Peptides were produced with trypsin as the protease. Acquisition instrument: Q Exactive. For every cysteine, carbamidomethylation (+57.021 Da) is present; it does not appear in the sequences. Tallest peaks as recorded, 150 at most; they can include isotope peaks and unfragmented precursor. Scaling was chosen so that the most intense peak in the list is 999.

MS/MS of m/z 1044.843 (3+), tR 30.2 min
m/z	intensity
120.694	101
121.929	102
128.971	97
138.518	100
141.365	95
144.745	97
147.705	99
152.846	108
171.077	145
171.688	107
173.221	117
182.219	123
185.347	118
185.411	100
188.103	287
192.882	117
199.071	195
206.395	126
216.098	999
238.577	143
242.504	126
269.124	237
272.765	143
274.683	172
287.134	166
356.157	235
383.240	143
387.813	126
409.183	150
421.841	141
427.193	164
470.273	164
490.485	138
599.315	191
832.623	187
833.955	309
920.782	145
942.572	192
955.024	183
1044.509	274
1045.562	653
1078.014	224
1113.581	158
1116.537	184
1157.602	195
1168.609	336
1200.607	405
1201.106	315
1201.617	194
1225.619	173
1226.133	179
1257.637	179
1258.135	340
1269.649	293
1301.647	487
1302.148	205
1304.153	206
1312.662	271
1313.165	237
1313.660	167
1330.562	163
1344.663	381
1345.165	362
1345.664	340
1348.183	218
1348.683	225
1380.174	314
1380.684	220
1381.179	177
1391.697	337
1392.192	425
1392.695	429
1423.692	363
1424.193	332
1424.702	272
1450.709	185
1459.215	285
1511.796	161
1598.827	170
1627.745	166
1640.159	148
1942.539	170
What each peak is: 383.240 y3, 470.273 y4, 599.315 y5, 1116.537 y10, 833.955 y15^2+, 1113.581 y20^2+, 1200.607 y22^2+, 1257.637 y23^2+, 1344.663 y25^2+, 1380.174 y26^2+, 1423.692 y27^2+, 1459.215 y28^2+, 216.098 b2, 287.134 b3, 1168.609 y22-64^2+, 1312.662 y25-64^2+, 1348.183 y26-64^2+, 1391.697 y27-64^2+, 1450.709 y28-17^2+, 199.071 b2-17, 269.124 b3-18, 356.157 b4-18, 427.193 b5-18, 188.103 a2, 1201.106 y22^2+ isotope, 1201.617 y22^2+ 2nd isotope, 1258.135 y23^2+ isotope, 1313.165 y25-64^2+ isotope, 1313.660 y25-64^2+ 2nd isotope, 1345.165 y25^2+ isotope, 1345.664 y25^2+ 2nd isotope, 1348.683 y26-64^2+ isotope, 1380.684 y26^2+ isotope, 1381.179 y26^2+ 2nd isotope, 1392.192 y27-64^2+ isotope, 1392.695 y27-64^2+ 2nd isotope, 1424.193 y27^2+ isotope, 1424.702 y27^2+ 2nd isotope
Proposed sequence: NTASASSNSSGNM(ox)LQRPALLFGNAQESHVK [highly likely, 90%]
PTMs: oxidation on M13; Chemical formula: C129H210N42O47S; Matched intensity: 59%; Backbone bonds with an ion: 12 of 29; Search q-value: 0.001